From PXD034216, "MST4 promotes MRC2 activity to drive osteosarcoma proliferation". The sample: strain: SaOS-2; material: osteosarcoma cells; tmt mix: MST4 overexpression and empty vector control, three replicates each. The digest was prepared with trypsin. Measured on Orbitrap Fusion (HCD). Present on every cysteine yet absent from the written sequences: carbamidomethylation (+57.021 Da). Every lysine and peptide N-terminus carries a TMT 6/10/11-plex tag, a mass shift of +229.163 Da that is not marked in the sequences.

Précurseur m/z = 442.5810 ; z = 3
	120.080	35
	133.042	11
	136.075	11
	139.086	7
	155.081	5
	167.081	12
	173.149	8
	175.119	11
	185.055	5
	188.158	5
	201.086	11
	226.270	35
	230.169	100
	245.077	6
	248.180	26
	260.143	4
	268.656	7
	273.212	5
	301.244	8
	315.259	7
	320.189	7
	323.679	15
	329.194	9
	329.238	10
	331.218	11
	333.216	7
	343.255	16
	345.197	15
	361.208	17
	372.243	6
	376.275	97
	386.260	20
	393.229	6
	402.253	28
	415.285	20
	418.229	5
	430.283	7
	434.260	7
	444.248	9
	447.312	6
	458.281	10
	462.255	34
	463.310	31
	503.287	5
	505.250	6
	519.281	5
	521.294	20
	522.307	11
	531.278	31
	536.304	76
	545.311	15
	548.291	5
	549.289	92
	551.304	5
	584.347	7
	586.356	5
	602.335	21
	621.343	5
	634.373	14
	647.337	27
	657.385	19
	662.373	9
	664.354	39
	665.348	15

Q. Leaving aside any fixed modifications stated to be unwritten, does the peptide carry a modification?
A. No modification to report.

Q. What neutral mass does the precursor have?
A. 1324.721 Da; that is (m/z − 1.00728) times 3.

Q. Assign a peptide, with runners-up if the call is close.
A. MTSIQCK
Match probability: 99%

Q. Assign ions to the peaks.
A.
whole tag: 230.169
y1: 376.275
b3: 549.289
y2: 536.304
b2: 462.255
b3-H2O: 531.278
y3-NH3: 647.337
a3: 521.294
b1: 361.208
a4: 634.373
imm. C(cam): 133.042
b2-H2O: 444.248
b4: 662.373
a1: 333.216
a2: 434.260
y2^2: 268.656
y2-NH3: 519.281
y2-NH3^2: 260.143

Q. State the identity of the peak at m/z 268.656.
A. The signal at m/z 268.656 is annotated y2^2: the last 2 residues (CK), charge 2+.